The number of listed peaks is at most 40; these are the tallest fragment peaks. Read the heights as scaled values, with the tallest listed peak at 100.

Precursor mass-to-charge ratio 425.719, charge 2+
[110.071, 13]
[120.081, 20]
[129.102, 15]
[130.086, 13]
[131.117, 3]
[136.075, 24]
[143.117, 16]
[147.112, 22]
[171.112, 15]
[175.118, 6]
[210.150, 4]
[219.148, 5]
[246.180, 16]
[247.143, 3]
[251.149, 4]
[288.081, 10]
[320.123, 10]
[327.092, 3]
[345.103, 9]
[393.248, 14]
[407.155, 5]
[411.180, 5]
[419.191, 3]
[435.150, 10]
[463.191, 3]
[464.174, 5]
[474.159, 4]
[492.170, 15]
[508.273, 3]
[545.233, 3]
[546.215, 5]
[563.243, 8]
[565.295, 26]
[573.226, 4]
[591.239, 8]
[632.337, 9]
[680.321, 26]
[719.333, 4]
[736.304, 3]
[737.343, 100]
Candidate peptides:
* LGDGDFVK (confident, 99%)
Modified residues: none | Calculated monoisotopic mass: 849.4232 Da | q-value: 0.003 | Protein match: phosphoenolpyruvate carboxykinase (GTP) (LOC116303070, A0A6P8IMW7) | Residues: 206-213 | Cleavage: one end was not made by the enzyme
Fragment matches:
[110.071, 13] ?
[120.081, 20] immonium F
[129.102, 15] y1-H2O
[130.086, 13] y1-NH3
[131.117, 3] ?
[136.075, 24] ?
[143.117, 16] a2
[147.112, 22] y1
[171.112, 15] b2
[175.118, 6] ?
[210.150, 4] ?
[219.148, 5] FV-CO internal
[246.180, 16] y2
[247.143, 3] FV internal
[251.149, 4] ?
[288.081, 10] DGD internal
[320.123, 10] GDF internal
[327.092, 3] ?
[345.103, 9] GDGD internal
[393.248, 14] y3
[407.155, 5] ?
[411.180, 5] ?
[419.191, 3] GDFV internal
[435.150, 10] DGDF internal
[463.191, 3] ?
[464.174, 5] ?
[474.159, 4] ?
[492.170, 15] ?
[508.273, 3] y4
[545.233, 3] ?
[546.215, 5] ?
[563.243, 8] ?
[565.295, 26] y5
[573.226, 4] ?
[591.239, 8] ?
[632.337, 9] ?
[680.321, 26] y6
[719.333, 4] y7-H2O
[736.304, 3] ?
[737.343, 100] y7

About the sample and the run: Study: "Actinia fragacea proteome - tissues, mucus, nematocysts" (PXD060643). Taxonomy: Actinia fragacea. The sample: extract: SDT buffer protein extract, trypsin digest. Cleaved with trypsin. Instrument of acquisition: Q Exactive HF.